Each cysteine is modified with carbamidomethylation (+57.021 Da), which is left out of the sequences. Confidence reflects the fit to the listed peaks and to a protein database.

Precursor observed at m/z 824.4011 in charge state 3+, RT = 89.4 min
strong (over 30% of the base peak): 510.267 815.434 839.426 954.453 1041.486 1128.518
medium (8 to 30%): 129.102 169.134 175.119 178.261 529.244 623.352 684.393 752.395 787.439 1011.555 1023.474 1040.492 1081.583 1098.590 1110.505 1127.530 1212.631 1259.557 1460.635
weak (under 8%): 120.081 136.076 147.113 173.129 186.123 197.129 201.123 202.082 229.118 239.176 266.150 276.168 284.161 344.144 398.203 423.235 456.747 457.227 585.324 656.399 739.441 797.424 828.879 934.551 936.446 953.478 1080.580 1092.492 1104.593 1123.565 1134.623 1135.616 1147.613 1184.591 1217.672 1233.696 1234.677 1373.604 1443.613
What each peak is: 175.12 = y1 +R | 276.17 = y2 +T | 423.24 = y3 +F | 510.27 = y4 +S | 623.35 = y5 +I | 752.40 = y6 +E | 839.43 = y7 +S | 954.45 = y8 +N(+0.98) | 1041.49 = y9 +S | 1128.52 = y10 +S | 1259.56 = y11 +M | 1373.60 = y12 +N | 1460.64 = y13 +S | 828.88 = y15++ +PV | 585.32 = b5 | 684.39 = b6 +V | 815.43 = b7 +M | 456.75 = b8++ +P | 1011.56 = b9 +V | 1098.59 = b10 +S | 1212.63 = b11 +N | 936.45 = y8-H2O | 1023.47 = y9-H2O | 1110.51 = y10-H2O | 1443.61 = y13-NH3 | 284.16 = b5-H2O++ | 797.42 = b7-H2O | 1080.58 = b10-H2O | 656.40 = a6 | 787.44 = a7 | 169.13 = internal-PV-CO | 173.13 = internal-IS-CO | 197.13 = internal-PV | 201.12 = internal-IS | 202.08 = internal-SN | 229.12 = internal-ID | 344.14 = internal-DEV | 398.20 = internal-PVSN | 457.23 = internal-VIDE | 529.24 = internal-PVSNM | 120.08 = imm F | 1081.58 = b10-H2O iso1
Best hit: KVIDEVMPVSNMSSN(+0.98)SEISFTR
Probability correct: 99%
Modifications: deamidation on N15
Calculated monoisotopic mass: 2470.1720 Da
Error: +3.8 ppm
Matched intensity: 83%
Bond coverage: 17 of 21
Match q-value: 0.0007
Species: Saccharomyces cerevisiae
Neutral mass: 2470.181 Da
Order taken from the database: K1-E5

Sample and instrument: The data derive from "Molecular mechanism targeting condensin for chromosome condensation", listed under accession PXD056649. Taxonomy: Saccharomyces cerevisiae. Crosslinking mass spectrometry of recombinant budding yeast proteins to map how the shugoshin Sgo1 binds the condensin subunit Ycg1. Full-length Sgo1 with the condensin holo-complex, and an Sgo1 fragment (350-590) with a Ycg1-Brn1 subcomplex, were crosslinked with BS3 or EDC and the crosslinked bands were digested and analysed. Protease used: trypsin. MS instrument: Orbitrap Fusion Lumos.